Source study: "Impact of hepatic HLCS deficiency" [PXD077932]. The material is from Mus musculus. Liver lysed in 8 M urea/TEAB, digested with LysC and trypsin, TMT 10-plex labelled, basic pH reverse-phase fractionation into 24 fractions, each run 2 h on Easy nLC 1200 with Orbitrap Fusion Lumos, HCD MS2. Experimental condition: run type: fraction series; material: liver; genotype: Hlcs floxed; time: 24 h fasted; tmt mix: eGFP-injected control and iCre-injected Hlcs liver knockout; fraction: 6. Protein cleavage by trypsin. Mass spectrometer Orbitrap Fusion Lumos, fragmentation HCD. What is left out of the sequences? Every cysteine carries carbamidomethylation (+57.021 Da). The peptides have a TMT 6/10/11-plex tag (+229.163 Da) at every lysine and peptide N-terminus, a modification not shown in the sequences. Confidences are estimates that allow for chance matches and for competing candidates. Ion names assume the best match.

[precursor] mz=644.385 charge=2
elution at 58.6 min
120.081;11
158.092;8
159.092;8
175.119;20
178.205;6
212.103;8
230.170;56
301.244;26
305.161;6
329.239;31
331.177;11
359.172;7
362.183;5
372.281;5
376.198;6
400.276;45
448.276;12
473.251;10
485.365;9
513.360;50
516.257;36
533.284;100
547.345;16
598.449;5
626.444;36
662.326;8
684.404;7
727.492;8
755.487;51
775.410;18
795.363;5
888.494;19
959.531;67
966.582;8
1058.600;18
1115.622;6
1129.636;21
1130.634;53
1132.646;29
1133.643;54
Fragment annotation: [(175.119, "y1 +R"), (533.284, "y5"), (662.326, "y6 +E"), (775.410, "y7 +I"), (888.494, "y8 +I"), (959.531, "y9 +A"), (329.239, "b1 +V"), (400.276, "b2 +A"), (513.360, "b3 +I"), (626.444, "b4 +I"), (755.487, "b5 +E"), (966.582, "b8 +PGG"), (158.092, "y1-NH3"), (305.161, "y2-NH3"), (362.183, "y3-NH3"), (516.257, "y5-NH3"), (301.244, "a1"), (372.281, "a2"), (485.365, "a3"), (598.449, "a4"), (727.492, "a5"), (212.103, "int. PGG"), (359.172, "int. PGGF"), (120.081, "imm. F"), (230.170, "tag ion")]
Top hit: VAIIEPGGFR
Probability correct: 99%
PTMs: only the fixed ones
Theoretical neutral mass: 1286.7550 Da
Intensity explained: 71%
Bond coverage: 7 of 9
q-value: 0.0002
Protein's organism: Mus musculus
Neutral mass: 1286.755 Da
Residues whose order the peaks leave open: P6-G8